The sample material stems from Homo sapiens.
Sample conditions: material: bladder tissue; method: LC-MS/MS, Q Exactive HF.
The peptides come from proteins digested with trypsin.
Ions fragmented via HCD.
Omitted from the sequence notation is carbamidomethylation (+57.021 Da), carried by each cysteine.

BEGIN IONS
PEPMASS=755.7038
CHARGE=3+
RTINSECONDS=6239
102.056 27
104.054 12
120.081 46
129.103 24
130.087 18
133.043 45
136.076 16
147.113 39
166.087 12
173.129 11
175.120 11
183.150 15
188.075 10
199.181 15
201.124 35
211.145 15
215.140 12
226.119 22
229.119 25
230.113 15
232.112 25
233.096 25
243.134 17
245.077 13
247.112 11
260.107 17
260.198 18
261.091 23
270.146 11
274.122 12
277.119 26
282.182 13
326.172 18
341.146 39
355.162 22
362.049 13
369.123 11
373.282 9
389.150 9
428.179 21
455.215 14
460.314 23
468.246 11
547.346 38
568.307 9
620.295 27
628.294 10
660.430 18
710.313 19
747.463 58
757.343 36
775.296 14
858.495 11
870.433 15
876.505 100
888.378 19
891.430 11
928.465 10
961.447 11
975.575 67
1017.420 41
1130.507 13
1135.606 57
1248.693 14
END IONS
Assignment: MEPQDSSLEICVESLSSLLK - 0.99
Formula: C95H161N23O36S2; Mass error: -0.9 ppm; Intensity explained: 70%; Protein match: E3 ubiquitin-protein ligase HECTD1 (HECTD1, Q9ULT8); Residues: 177-196; Protein's organism: Homo sapiens; Observed mass: 2264.090 Da
Annotated peaks:
y1 147.113
y2 260.198
y3 373.282
y4 460.314
y5 547.346
y6 660.430
y7 747.463
y8 876.505
y9 975.575
y10 1135.606
y10^2 568.307
y11 1248.693
b2 261.091
b7 775.296
b8 888.378
b9 1017.420
b10 1130.507
y1-H2O 129.103
y1-NH3 130.087
y8-H2O 858.495
a2 233.096
int(SL-CO) 173.129
int(SL) 201.124
int(LE-CO) 215.140
int(PQ) 226.119
int(VE) 229.119
int(CV-CO) 232.112
int(LE) 243.134
int(CV) 260.107
int(IC) 274.122
int(PQD) 341.146
int(EPQ) 355.162
int(CVE) 389.150
int(PQDS) 428.179
int(PQDSSL) 628.294
imm(E) 102.056
imm(M) 104.054
imm(C(cam)) 133.043